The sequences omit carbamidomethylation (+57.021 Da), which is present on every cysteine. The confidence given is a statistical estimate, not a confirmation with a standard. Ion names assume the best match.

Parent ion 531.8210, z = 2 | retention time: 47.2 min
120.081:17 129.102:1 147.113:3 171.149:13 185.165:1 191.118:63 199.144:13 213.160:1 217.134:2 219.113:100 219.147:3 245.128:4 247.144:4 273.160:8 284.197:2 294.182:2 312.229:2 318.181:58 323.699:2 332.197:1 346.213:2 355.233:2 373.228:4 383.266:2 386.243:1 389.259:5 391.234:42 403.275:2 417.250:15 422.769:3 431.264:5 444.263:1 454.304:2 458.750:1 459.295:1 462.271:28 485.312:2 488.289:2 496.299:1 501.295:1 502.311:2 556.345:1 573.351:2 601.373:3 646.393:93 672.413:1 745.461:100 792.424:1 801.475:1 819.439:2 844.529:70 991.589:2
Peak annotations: 120.081 = Imm-F, 129.102 = y1-H2O, 147.113 = y1, 171.149 = internal VV-CO, 185.165 = internal VL-CO, 191.118 = a2, 199.144 = internal VV, 213.160 = internal VL, 217.134 = internal PF-CO, 219.113 = b2, 245.128 = internal PF, 247.144 = internal FV, 284.197 = internal VLA, 294.182 = y2, 312.229 = internal VVL, 318.181 = b3, 323.699 = y6++, 346.213 = internal FVV, 355.233 = internal VLAA, 383.266 = internal VVLA, 391.234 = y3, 417.250 = b4, 422.769 = y8++, 444.263 = y4-H2O, 459.295 = internal FVVL, 462.271 = y4, 496.299 = y9++, 601.373 = b6, 646.393 = y6, 672.413 = b7, 745.461 = y7, 844.529 = y8, 991.589 = y9
Ranked matches:
#1 AFVVLAAPFK, probability 99%
Mass error: +0.1 ppm
Explained intensity: 93%
Observed mass: 1061.627 Da
Order not shown by the fragments: L5-A6

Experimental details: Recorded for this sample: run type: standard. Fragmentation = HCD. These are synthetic peptides, not a digest.